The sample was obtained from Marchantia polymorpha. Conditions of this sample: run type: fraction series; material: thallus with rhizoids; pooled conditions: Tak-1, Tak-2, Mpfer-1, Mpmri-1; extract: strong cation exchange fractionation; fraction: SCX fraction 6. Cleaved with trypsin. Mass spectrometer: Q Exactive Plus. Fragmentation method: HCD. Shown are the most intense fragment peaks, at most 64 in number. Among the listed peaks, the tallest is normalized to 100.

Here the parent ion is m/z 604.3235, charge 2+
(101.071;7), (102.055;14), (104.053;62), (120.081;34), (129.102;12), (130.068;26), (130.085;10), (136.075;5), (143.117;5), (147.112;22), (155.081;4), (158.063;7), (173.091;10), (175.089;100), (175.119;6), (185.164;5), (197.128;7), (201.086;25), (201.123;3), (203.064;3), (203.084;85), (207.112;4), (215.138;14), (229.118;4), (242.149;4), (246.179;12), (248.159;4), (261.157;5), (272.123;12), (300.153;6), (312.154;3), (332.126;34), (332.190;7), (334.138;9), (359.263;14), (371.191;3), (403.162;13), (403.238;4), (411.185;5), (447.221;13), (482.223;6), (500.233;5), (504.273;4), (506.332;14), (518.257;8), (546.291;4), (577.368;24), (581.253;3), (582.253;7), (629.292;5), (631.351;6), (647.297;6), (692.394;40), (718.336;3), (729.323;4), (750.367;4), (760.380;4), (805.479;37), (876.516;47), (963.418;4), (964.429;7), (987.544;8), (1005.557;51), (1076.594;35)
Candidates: {"MAEALDAFLVK": 0.99}
Modified residues: none
Molecular formula: C55H90N12O16S
Monoisotopic mass: 1206.6318 Da
Mass error: +0.5 ppm
Share of listed intensity explained: 79%
Cleavages seen: 10 of 10
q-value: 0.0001
Neutral mass: 1206.632 Da
Stretches of unproven order: none
Peak labels: 102.06 (Imm-E), 104.05 (Imm-M), 120.08 (Imm-F), 129.10 (y1-H2O), 130.09 (y1-NH3), 147.11 (y1), 173.09 (int. AE-CO), 175.09 (a2), 201.09 (int. AE), 201.12 (int. LD-CO), 203.08 (b2), 229.12 (int. LD), 246.18 (y2), 261.16 (int. FL), 272.12 (int. AEA), 300.15 (int. ALD), 332.13 (b3), 334.14 (int. DAF), 359.26 (y3), 371.19 (int. ALDA), 403.16 (b4), 447.22 (int. LDAF), 506.33 (y4), 577.37 (y5), 692.39 (y6), 805.48 (y7), 876.52 (y8), 987.54 (y9-H2O), 1005.56 (y9), 1076.59 (y10)